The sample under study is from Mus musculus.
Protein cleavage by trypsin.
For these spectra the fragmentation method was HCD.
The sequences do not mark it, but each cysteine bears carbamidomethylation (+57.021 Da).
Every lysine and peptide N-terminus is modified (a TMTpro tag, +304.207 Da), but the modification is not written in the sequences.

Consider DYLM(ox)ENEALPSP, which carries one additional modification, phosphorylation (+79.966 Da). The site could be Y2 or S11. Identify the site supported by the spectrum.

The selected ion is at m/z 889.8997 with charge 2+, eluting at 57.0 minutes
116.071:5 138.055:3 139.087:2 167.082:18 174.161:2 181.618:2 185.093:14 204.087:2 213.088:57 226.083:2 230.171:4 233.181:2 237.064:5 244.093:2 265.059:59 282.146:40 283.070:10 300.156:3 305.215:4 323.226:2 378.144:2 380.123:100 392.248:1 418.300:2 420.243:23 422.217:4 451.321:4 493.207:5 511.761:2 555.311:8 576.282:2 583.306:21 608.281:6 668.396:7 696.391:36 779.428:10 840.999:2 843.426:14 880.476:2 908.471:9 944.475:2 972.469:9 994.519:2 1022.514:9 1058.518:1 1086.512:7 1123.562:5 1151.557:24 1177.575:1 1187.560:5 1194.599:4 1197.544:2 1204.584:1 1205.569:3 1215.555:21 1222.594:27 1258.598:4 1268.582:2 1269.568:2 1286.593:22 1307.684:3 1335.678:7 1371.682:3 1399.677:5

y3 at 380.123, b3 at 696.391 and b8 at 1286.593 can be matched with the modification on S11, but not with it on Y2. It sits on S11: DYLM(ox)ENEALPS(ph)P.

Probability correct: 99%
Explained peaks: y3 (380.12), y2-H2O (265.06), y3-H3PO4 (282.15), b3 (696.39), b8-CH4SO (1222.59), b7-CH4SO (1151.56), b1 (420.24), b8 (1286.59), b7 (1215.56), b2 (583.31), y2-H3PO4 (185.09), b4 (843.43), b4-CH4SO (779.43), y2 (283.07), b6-CH4SO (1022.51), b5 (972.47), b5-CH4SO (908.47), a2 (555.31), a3 (668.40), b6 (1086.51), b9-CH4SO (1335.68), b9 (1399.68), a7 (1187.56), y4 (493.21), y1 (116.07), whole tag (305.22), a8 (1258.60), a9 (1371.68), int EN (244.09), b8-NH3 (1269.57), b8-H2O (1268.58), a5 (944.48), int LPS(ph) (378.14), b7-H2O (1197.54), int EN-H2O (226.08), a1 (392.25), a6 (1058.52)